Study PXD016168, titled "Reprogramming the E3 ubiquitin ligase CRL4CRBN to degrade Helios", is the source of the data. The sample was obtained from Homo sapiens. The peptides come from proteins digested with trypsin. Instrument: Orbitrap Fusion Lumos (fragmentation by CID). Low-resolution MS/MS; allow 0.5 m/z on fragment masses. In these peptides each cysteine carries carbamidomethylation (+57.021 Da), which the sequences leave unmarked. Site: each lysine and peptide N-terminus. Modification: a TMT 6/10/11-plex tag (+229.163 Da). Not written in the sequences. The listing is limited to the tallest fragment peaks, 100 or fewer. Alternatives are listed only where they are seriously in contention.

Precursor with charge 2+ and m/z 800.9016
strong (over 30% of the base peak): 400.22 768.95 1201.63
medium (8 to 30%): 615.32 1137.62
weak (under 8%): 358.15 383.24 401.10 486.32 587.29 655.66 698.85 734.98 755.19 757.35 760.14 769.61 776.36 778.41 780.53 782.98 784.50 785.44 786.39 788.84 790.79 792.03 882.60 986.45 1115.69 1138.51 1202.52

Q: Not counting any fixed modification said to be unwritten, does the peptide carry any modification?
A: Yes. To be listed: oxidation on M7.

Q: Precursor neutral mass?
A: 1599.789 Da, calculated as (m/z − 1.00728) × 2.

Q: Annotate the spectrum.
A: 400.22: y4, 986.45: y10, 486.32: b2 +QQ, 615.32: b3 +E, 1201.63: b9, 383.24: y4-NH3, 587.29: a3, 792.03: precursor-H2O^2+, 401.10: y4 iso1, 1202.52: b9 iso1

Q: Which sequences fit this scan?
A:
1) QQEPGLM(ox)GDPGAR [0.99]

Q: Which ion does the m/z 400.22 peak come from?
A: m/z 400.22 is identified as y4, representing the last 4 residues (PGAR), charge 1+.

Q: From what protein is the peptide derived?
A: Nck-associated protein 5-like (NCKAP5L, Q9HCH0), residues 738 to 750.

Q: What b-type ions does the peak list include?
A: b2, b3 and b9.

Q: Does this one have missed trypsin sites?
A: No missed cleavages.